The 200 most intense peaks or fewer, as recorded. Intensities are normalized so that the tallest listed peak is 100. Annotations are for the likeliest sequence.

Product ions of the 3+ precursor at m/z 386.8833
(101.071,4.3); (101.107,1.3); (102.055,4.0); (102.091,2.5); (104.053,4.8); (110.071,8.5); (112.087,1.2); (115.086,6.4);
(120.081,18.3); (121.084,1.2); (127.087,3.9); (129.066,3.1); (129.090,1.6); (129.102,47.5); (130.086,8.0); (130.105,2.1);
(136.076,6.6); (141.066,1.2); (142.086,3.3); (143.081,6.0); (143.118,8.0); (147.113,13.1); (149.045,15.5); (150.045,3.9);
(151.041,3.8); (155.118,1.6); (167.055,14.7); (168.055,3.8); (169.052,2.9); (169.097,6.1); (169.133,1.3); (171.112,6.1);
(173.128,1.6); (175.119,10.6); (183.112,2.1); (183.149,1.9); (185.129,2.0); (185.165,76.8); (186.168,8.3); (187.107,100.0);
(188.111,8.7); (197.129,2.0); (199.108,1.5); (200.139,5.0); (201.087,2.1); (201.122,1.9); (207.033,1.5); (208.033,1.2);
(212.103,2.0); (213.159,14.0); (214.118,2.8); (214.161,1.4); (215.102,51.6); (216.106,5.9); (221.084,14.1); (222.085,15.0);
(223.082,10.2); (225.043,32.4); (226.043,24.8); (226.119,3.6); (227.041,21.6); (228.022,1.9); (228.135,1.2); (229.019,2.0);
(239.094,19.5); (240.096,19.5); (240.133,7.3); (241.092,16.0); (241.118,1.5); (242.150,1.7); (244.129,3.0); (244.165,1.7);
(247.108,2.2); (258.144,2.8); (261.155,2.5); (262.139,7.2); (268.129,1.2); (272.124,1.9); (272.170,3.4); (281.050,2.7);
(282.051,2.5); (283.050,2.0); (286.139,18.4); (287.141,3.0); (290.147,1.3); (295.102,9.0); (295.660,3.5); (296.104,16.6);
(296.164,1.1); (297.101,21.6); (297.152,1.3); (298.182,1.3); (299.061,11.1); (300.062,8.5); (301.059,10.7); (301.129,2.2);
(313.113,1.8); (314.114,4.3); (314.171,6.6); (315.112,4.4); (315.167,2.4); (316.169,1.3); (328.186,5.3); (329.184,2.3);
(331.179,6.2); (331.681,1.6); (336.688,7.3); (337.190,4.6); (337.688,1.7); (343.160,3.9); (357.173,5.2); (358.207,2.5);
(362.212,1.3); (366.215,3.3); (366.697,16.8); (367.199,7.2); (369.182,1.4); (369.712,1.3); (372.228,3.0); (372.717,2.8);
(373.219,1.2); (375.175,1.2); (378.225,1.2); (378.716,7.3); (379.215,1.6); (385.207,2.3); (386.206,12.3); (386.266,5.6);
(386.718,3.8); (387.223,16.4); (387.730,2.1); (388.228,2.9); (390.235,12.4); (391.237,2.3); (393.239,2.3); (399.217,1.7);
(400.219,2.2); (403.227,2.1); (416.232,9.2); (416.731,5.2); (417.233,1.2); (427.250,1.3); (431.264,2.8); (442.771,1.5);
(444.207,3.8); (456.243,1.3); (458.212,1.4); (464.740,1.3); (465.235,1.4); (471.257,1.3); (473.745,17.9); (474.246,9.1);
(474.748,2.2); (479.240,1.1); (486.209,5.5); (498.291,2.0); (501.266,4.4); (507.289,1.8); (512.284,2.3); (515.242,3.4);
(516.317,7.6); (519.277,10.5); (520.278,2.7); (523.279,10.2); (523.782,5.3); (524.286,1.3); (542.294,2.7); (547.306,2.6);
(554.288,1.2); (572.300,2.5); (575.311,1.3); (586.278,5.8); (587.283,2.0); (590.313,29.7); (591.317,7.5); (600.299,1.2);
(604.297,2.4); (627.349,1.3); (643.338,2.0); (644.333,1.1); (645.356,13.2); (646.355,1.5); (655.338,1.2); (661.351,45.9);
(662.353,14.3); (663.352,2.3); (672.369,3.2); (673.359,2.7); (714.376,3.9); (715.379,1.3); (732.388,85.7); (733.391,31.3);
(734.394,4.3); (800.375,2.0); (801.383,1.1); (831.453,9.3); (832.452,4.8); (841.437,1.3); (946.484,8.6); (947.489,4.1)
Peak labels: imm(K) 101.107 | imm(E) 102.055 | internal AA-28 115.086 | y1-18 129.102 | y1-17 130.086 | y1-18 M+1 130.105 | internal AA 143.081 | internal VA-28 143.118 | y1 147.113 | internal VA 171.112 | a2 185.165 | a2 M+1 186.168 | y3-17^2+ 187.107 | internal AE 201.087 | b2 213.159 | internal AAA 214.118 | b2 M+1 214.161 | internal VD 215.102 | internal VD M+1 216.106 | internal EK-18 240.133 | internal VAA 242.150 | y2-18 244.129 | internal EK 258.144 | y2 262.139 | internal AAE 272.124 | internal DVA 286.139 | internal DVA M+1 287.141 | y5^2+ 295.660 | y5^2+ M+1 296.164 | internal VDV 314.171 | y9^3+ 316.169 | b3 328.186 | internal AEK 329.184 | y6^2+ 331.179 | y6^2+ M+1 331.681 | internal AAAE 343.160 | y7^2+ 366.697 | y7^2+ M+1 367.199 | internal VDVA 385.207 | y3 390.235 | y3 M+1 391.237 | internal AAEK 400.219 | y8^2+ 416.232 | y8^2+ M+1 416.731 | y8^2+ M+2 417.233 | b4 427.250 | internal AEKD 444.207 | y9-18^2+ 464.740 | y9-17^2+ 465.235 | y9^2+ 473.745 | y9^2+ M+1 474.246 | y9^2+ M+2 474.748 | b5 498.291 | y4-18 501.266 | y4 519.277 | y4 M+1 520.278 | y10^2+ 523.279 | y10^2+ M+1 523.782 | y10^2+ M+2 524.286 | y5-18 572.300 | y5 590.313 | y5 M+1 591.317 | y6-18 643.338 | y6 661.351 | y6 M+1 662.353 | y6 M+2 663.352 | y7-18 714.376 | y7-18 M+1 715.379 | y7 732.388 | y7 M+1 733.391 | y7 M+2 734.394 | y8 831.453 | y8 M+1 832.452 | y9 946.484 | y9 M+1 947.489
Sequence: LVDVAAAEKDK (confidence 99%)
Modifications: none
Calculated mass: 1157.6292 Da
Precursor mass error: -1.0 ppm
Measured neutral mass: 1157.628 Da
Stretches of unproven order: none

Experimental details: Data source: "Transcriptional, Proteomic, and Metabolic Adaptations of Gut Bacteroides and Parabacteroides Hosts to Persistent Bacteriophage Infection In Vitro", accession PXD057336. Enzyme used for proteolysis: trypsin. Spectra were acquired by HCD fragmentation; the instrument was Orbitrap Exploris 480.